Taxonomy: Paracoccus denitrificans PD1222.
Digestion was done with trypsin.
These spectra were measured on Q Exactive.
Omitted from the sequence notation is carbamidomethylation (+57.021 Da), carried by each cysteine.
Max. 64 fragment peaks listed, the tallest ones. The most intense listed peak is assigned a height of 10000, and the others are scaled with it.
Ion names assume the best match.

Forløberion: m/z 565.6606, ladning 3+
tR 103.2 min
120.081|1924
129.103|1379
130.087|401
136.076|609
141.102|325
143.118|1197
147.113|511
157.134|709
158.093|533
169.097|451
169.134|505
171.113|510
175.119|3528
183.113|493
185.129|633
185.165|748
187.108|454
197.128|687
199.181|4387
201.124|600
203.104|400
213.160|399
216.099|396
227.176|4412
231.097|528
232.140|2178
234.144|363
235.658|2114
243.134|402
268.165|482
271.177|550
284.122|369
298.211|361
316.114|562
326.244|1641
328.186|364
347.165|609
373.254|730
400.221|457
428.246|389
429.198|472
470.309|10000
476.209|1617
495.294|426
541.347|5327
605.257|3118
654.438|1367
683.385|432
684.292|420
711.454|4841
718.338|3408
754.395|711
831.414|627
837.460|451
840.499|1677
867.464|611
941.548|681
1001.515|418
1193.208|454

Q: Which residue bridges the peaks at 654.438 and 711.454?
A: Measured gap 57.016 versus residue mass 57.021: a match to glycine (G).

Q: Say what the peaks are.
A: int GL-CO at 143.118, int LA-CO at 157.134, y1-NH3 at 158.093, int PV-CO at 169.134, int GL at 171.113, y1 at 175.119, int LA at 185.129, int LV-CO at 185.165, int PV at 197.128, a2 at 199.181, int TE-CO at 203.104, int LV at 213.160, b2 at 227.176, int TE at 231.097, y4(2+) at 235.658, y5(2+) at 271.177, int DEA at 316.114, b3 at 326.244, int VLD at 328.186, y3 at 373.254, int LDEA at 429.198, y4 at 470.309, y5 at 541.347, y6 at 654.438, y7 at 711.454, b8-H2O at 837.460, y8 at 840.499, y9 at 941.548

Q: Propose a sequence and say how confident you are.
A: LLVLDEATEGLAPVVR (99%)
Likely also present: APVAGVAMGLILEEDGR (3+), giving b2 at 169.097, y2 at 232.140, b3 at 268.165, y3 at 347.165, y4 at 476.209, b6 at 495.294, y5 at 605.257, y6 at 718.338, b9 at 754.395